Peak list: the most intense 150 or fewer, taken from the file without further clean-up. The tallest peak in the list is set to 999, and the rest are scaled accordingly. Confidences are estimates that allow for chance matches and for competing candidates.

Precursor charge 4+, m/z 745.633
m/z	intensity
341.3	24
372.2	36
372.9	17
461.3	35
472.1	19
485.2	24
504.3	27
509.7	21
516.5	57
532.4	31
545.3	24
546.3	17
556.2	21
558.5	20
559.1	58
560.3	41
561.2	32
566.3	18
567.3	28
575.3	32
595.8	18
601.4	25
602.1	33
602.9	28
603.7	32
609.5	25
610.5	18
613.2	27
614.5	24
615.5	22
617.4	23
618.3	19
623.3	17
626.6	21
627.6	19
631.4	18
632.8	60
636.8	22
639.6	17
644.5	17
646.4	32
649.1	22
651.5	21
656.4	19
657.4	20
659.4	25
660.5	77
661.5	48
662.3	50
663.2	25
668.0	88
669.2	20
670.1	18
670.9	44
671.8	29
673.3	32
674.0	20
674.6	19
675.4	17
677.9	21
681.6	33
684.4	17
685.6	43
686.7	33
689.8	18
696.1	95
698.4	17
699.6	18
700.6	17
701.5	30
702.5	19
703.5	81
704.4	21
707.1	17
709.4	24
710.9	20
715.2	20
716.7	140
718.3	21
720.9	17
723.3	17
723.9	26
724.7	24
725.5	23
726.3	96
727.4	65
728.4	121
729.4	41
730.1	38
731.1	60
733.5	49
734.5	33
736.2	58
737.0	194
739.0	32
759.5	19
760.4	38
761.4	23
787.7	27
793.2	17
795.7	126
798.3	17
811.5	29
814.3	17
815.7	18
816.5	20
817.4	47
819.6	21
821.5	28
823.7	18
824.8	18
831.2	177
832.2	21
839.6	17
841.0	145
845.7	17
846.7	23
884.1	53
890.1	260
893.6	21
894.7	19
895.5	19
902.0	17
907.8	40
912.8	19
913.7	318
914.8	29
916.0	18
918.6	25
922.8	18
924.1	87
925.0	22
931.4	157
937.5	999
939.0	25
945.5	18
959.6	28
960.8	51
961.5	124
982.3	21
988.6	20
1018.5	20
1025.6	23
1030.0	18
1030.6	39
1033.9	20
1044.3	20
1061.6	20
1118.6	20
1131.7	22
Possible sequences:
* VAAAFAREDSDGEALAAALQEWQYLRK (99%)
Formula: C132H203N37O42; Bonds covered: 13 of 26; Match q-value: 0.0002; From protein: Co-chaperone protein HscB homolog (hscB, A0A1E7YX86); Taxon: Acidithiobacillus caldus; Measured neutral mass: 2978.503 Da; Order not shown by the fragments: V1-A2, A6-E8, G12-E13, L15-A16, A18-E21, W22-K27
Peak annotations:
| m/z | ion |
|---|---|
| 937.5 | y25^3 |
| 913.7 | y24^3 |
| 890.1 | y23^3 |
| 831.2 | y14^2 |
| 931.4 | b9 |
| 841.0 | y22^3 |
| 795.7 | y13^2 |
| 696.1 | b14^2 |
| 668.0 | y10^2 |
| 924.1 | y16^2 |
| 703.5 | y11^2 |
| 893.6 | y6 |
| 816.5 | b8 |
| 1018.5 | b10 |

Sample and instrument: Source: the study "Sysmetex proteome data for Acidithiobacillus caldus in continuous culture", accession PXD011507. Material from Acidithiobacillus caldus was analysed. Sample details: strain: DSM 8584; genome: GCF_000175575.2; setting: axenic continuous culture, 38 °C; medium: Mackintosh basal salt medium with 5 mM potassium tetrathionate, pH 2.0. The peptides result from digestion with trypsin. Fragmentation was carried out by CID, with LTQ Orbitrap Elite as the instrument. Fragments were measured at unit resolution, so match them within 0.5 m/z.